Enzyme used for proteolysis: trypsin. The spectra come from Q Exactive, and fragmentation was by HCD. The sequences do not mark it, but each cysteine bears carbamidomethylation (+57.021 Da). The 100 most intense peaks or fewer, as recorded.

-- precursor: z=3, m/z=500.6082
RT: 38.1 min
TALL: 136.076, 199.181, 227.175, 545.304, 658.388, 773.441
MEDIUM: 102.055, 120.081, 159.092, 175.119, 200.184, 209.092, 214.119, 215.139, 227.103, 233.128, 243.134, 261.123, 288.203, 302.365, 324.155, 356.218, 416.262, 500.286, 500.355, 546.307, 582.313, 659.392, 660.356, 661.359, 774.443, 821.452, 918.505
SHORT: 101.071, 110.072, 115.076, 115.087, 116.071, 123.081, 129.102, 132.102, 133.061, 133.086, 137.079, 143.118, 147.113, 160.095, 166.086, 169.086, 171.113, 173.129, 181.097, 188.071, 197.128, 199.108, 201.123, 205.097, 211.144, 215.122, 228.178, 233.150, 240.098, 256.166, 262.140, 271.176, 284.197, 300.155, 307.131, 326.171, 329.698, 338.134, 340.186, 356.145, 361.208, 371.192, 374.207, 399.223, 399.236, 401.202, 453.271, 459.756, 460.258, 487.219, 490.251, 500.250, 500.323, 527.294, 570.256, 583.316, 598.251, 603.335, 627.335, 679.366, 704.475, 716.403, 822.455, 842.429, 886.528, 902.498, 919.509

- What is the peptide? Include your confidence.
    IIEPEPYLEQLR (99%)

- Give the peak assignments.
  101.07  Imm-Q
102.06  Imm-E
136.08  Imm-Y
137.08  Imm-Y 13C
175.12  y1
199.11  internal EP-CO
199.18  a2
200.18  a2 13C
209.09  internal EP-H2O
215.14  internal IE-CO
227.10  internal EP
227.18  b2
228.18  b2 13C
233.13  internal PY-CO
243.13  internal IE
261.12  internal PY
271.18  y2-NH3
288.20  y2
324.16  internal PEP
329.70  y5++
338.13  internal EPE-H2O
340.19  internal IEP
356.15  internal EPE
356.22  b3
371.19  internal LEQ
374.21  internal PYL
399.24  y3-NH3
416.26  y3
453.27  b4
459.76  y7++
460.26  y7++ 13C
487.22  internal PEPY
527.29  y4-H2O
545.30  y4
546.31  y4 13C
582.31  b5
583.32  b5 13C
658.39  y5
659.39  y5 13C
679.37  b6
821.45  y6
822.46  y6 13C
842.43  b7
918.51  y7
919.51  y7 13C

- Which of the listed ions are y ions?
  y1, y2, y3, y4, y5, y6 and y7.